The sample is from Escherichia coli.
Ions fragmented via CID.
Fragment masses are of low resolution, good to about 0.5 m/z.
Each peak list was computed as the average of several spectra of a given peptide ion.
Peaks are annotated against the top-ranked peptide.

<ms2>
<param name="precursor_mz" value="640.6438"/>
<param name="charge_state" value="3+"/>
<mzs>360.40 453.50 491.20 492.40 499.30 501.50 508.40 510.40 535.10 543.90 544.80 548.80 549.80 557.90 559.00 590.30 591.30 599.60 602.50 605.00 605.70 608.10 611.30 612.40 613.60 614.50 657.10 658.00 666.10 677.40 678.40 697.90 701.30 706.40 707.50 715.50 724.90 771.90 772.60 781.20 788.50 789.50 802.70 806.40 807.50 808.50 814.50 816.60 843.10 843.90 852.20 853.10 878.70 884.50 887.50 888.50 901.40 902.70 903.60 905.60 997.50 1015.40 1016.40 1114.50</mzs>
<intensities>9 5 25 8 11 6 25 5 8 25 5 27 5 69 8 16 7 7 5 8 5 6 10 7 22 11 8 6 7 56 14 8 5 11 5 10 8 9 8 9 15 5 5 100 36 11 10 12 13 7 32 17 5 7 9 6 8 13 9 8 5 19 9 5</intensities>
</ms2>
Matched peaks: {"y5": 491.20, "y5 iso1": 492.40, "b9-H2O²⁺": 499.30, "b9²⁺": 508.40, "y10²⁺": 510.40, "b10-H2O²⁺": 548.80, "b10²⁺": 557.90, "y6": 590.30, "y6 iso1": 591.30, "y7": 677.40, "y7 iso1": 678.40, "b6": 701.30, "b13-H2O²⁺": 706.40, "b13²⁺": 715.50, "b14-H2O²⁺": 771.90, "b14²⁺": 781.20, "y8": 806.40, "y8 iso1": 807.50, "b7": 814.50, "b15²⁺": 816.60, "b16-H2O²⁺": 843.10, "b16²⁺": 852.20, "b17²⁺": 887.50, "b8": 901.40, "y9": 905.60, "b9-H2O": 997.50, "b9": 1015.40, "b9 iso1": 1016.40, "b10": 1114.50}
Call: VDHYADLSNVESVMAAAK
ID confidence: 99%
Next best: none in contention
Chemical formula: C82H130N22O29S
Theoretical neutral mass: 1918.9095 Da
Explained intensity: 65%
Bonds covered: 12 of 17
Protein's organism: Escherichia coli
Stretches of unproven order: V1-D6